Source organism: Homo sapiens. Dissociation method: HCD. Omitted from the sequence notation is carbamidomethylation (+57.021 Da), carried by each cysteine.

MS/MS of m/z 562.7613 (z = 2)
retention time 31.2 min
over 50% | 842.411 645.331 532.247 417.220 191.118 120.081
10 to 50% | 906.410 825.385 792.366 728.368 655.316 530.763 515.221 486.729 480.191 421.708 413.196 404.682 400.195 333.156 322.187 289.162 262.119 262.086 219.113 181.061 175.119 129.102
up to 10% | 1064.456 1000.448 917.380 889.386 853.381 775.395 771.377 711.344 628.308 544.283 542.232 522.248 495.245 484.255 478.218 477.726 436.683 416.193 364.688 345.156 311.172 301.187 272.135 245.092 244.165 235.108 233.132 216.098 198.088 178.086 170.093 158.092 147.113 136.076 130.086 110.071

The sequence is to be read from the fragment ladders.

Given a precursor m/z of 562.7613 and a charge of 2+, the neutral mass equals 1123.508 Da.

y ions, from the C-terminus, starting at water plus a proton (19.018):
y1 175.119: +156.101 = R
y2 289.162: +114.043 = N
y3 417.220: +128.058 = Q
y4 532.247: +115.027 = D
y5 645.331: +113.084 = L/I
y6 792.366: +147.035 = M(+15.99)
y7 906.410: +114.044 = N
Delta mass, final y ion to intact peptide (MH+): 218.11 = a gap, perhaps A + F

Take a proton (1.007) as the start and read the b series from the N-terminus:
b2 219.113: +218.106 = a gap, perhaps A + F
b3 333.156: +114.043 = N
b4 480.191: +147.035 = M(+15.99)

Putting the steps together: [gap 218.106]NM[+15.9949]LDQNR. This is not a full sequence. I and L are not distinguished.

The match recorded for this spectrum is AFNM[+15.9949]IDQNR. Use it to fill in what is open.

218.106 Da is AF, whose residues add up to 218.106.
Whole peptide: calculated 1123.508 Da, measured 1123.508.

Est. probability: 0.99
Peak labels: imm. F (120.081), y1-17 (158.092), y1 (175.119), a2 (191.118), b2 (219.113), internal NM[+15.9949] (262.086), internal FN (262.119), y2-17 (272.135), y2 (289.162), b3 (333.156), y3-17 (400.195), b4-64 (416.193), y3 (417.220), b4 (480.191), y4-17 (515.221), precursor-64(2+) (530.763), y4 (532.247), y5-17 (628.308), y5 (645.331), y6-64 (728.368), y6 (792.366), y7-64 (842.411), y7-17 (889.386), y7 (906.410)